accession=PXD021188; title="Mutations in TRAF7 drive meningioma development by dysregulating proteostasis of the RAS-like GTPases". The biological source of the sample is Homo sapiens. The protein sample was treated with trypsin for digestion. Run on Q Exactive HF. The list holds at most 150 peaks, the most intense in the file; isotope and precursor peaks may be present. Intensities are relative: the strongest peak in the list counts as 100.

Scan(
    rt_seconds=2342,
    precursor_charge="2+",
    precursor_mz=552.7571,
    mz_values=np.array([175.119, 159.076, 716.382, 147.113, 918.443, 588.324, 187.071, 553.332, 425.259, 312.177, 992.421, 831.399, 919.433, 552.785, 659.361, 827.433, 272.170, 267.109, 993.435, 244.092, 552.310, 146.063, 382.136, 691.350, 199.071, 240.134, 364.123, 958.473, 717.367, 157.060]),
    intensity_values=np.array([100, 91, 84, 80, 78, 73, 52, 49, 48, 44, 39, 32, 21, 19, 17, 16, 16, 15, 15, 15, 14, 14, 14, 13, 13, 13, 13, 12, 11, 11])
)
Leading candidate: GESDGAYIHR
Estimated confidence: high
Mass error: +0.1 ppm | Intensity explained: 58% | Cleavages seen: 7 of 9 | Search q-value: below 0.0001 | Organism: Homo sapiens
Matched peaks: a2 at 159.076 | y1 at 175.119 | b2 at 187.071 | internal-DGA at 244.092 | y2 at 312.177 | y3 at 425.259 | y4 at 588.324 | y5 at 659.361 | y6 at 716.382 | y8 at 918.443